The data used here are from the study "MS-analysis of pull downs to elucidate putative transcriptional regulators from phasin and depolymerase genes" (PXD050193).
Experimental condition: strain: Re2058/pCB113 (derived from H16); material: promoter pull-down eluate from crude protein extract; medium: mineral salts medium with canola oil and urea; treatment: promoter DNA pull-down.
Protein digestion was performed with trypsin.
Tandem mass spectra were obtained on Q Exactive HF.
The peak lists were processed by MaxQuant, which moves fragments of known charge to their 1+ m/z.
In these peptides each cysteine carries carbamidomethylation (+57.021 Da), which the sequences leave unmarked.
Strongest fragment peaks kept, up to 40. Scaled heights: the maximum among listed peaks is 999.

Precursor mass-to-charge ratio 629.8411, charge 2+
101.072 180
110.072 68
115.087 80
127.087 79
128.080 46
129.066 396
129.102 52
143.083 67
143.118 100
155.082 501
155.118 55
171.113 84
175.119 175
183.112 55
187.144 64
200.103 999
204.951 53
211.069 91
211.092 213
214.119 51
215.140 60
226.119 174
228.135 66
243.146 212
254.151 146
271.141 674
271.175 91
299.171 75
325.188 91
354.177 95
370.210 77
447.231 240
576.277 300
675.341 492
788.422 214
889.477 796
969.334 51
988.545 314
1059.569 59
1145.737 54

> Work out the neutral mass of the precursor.
The neutral mass is 1257.668 Da, from (m/z − 1.00728) × 2.

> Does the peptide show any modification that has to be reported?
Modifications to report: none.

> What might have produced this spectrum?
GAAAVTLVESNAR
Estimated probability: 0.99
Other candidates: nothing close

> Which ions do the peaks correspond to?
175.119 y1, 447.231 y4, 576.277 y5, 675.341 y6, 788.422 y7, 889.477 y8, 988.545 y9, 1059.569 y10, 129.066 b2, 200.103 b3, 271.141 b4, 370.210 b5, 101.072 a2, 243.146 a4, 115.087 int. AA-CO, 143.083 int. AA, 143.118 int. AV-CO, 171.113 int. AV, 187.144 int. TL-CO, 214.119 int. AAA, 215.140 int. TL

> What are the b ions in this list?
b2, b3, b4 and b5.